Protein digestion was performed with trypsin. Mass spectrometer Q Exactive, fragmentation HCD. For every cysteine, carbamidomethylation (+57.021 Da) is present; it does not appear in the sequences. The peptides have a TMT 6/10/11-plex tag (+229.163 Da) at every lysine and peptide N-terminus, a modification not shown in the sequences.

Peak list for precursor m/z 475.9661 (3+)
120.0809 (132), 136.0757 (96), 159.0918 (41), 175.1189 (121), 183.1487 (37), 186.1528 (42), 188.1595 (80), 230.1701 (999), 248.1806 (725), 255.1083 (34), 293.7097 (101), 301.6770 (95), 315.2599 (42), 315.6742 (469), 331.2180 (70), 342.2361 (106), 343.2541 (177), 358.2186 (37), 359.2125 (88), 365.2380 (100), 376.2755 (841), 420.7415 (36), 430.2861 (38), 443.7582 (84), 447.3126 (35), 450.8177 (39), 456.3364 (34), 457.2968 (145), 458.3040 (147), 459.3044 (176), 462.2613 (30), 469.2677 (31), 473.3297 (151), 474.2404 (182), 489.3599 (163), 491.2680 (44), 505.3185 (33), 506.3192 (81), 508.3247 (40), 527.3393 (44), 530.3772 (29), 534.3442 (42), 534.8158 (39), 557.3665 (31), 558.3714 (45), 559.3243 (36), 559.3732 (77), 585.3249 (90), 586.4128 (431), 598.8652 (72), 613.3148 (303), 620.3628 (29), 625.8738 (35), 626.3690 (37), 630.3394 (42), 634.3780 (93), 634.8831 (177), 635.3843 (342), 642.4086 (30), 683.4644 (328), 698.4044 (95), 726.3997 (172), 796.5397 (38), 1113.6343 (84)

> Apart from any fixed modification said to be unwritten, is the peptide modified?
No, there is none to report.

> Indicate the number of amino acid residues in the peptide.
The peptide has 8 residues.

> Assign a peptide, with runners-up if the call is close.
1) EDRLPPIK (prob. 0.99)

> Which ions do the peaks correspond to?
376.2755  y1
489.3599  y2
586.4128  y3
293.7097  y3++
683.4644  y4
342.2361  y4++
534.3442  y7++
359.2125  b1
474.2404  b2
630.3394  b3
315.6742  b3++
420.7415  b5++
469.2677  b6++
613.3148  b3-NH3
726.3997  b4-NH3
331.2180  a1
230.1701  tag ion

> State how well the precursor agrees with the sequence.
Computed m/z 475.9658, giving +0.5 ppm error.

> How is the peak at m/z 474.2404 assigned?
The peak at m/z 474.2404 is b2: the first 2 residues (ED), charge 1+.

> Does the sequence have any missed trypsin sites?
The peptide has 1, after R3.